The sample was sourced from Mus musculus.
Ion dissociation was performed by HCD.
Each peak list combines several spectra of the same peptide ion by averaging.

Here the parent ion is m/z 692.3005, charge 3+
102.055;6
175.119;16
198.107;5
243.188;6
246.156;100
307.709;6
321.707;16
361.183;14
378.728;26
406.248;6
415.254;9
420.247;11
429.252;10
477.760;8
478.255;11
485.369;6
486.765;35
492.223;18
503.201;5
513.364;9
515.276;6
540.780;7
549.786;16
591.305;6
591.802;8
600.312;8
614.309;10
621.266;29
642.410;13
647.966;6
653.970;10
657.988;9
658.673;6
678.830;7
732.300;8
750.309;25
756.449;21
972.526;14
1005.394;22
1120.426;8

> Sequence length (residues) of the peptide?
Length: 16 residues.

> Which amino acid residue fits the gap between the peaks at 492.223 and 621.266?
The spacing comes out at 129.043. That corresponds to glutamate (E), residue mass 129.043.

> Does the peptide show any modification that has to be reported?
Yes; an iTRAQ 4-plex tag on the N-terminus and phosphorylation on S9.

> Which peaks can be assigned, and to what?
y1 = 175.119; y2 = 246.156; y3 = 361.183; y4 = 492.223; y5 = 621.266; y6 = 750.309; b3 = 513.364; b4 = 642.410; b4(2+) = 321.707; b5 = 756.449; b5(2+) = 378.728; b6(2+) = 429.252; b7 = 972.526; b7(2+) = 486.765; b8(2+) = 515.276; y6-H2O = 732.300; y9-H3PO4 = 1005.394; y9-H3PO4(2+) = 503.201; y10-H3PO4 = 1120.426; b6-H2O(2+) = 420.247; b7-H2O(2+) = 477.760; b7-NH3(2+) = 478.255; b9-H3PO4(2+) = 549.786; b10-H3PO4(2+) = 614.309; b11-H3PO4(2+) = 678.830; a3 = 485.369; imm E = 102.055

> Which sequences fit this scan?
1. [+144.1021]-RVIENTDGS[+79.9663]EEEMDAR, probability 0.99

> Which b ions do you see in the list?
b3, b4, b5, b6, b7 and b8.

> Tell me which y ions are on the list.
y1, y2, y3, y4, y5 and y6.

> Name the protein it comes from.
Myosin-11 (Myh11, O08638), residues 1946 to 1961.